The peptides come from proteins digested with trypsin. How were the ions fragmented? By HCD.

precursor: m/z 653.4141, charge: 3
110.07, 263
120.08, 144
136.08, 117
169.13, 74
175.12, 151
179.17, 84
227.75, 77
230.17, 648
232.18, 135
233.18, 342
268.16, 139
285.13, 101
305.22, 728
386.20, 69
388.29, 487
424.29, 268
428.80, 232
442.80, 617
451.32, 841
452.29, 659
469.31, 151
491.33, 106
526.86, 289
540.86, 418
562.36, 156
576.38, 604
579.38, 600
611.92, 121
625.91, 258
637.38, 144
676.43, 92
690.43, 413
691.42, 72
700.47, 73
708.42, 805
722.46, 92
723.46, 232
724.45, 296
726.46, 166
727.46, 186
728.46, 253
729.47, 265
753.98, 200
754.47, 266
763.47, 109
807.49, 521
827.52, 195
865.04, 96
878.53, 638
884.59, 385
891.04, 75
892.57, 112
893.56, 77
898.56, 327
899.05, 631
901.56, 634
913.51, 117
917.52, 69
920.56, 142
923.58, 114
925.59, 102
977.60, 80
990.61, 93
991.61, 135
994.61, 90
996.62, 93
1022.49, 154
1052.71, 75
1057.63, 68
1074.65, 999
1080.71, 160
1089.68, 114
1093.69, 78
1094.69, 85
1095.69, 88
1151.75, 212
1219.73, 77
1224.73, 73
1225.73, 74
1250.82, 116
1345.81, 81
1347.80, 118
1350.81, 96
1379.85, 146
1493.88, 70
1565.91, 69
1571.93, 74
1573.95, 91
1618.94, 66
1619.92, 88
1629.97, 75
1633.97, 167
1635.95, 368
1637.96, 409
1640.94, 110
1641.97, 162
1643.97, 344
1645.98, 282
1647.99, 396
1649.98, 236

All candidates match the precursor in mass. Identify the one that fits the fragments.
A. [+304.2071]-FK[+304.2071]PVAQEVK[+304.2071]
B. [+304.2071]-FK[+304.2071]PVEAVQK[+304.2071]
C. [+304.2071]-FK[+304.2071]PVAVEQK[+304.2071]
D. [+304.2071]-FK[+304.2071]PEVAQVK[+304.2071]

[+304.2071]-FK[+304.2071]PVAVEQK[+304.2071], listed as C.

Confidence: firm
Fragment assignments: y7 1074.65, y1 451.32, y3 708.42, tag ion 305.22, b1 452.29, y5 878.53, b2^2 442.80, b5^2 576.38, y2 579.38, y4 807.49, b4^2 540.86, b7^2 690.43, b2 884.59, a1 424.29, b8^2 754.47, b6^2 625.91, b5 1151.75, y8^2 753.98, b4 1080.71, y2-NH3 562.36, b7 1379.85, immonium F 120.08, int(PVA) 268.16, b6 1250.82, b3^2 491.33, y6 977.60, a4 1052.71, int(K[+304.2071]PVA) 700.47, y7-NH3 1057.63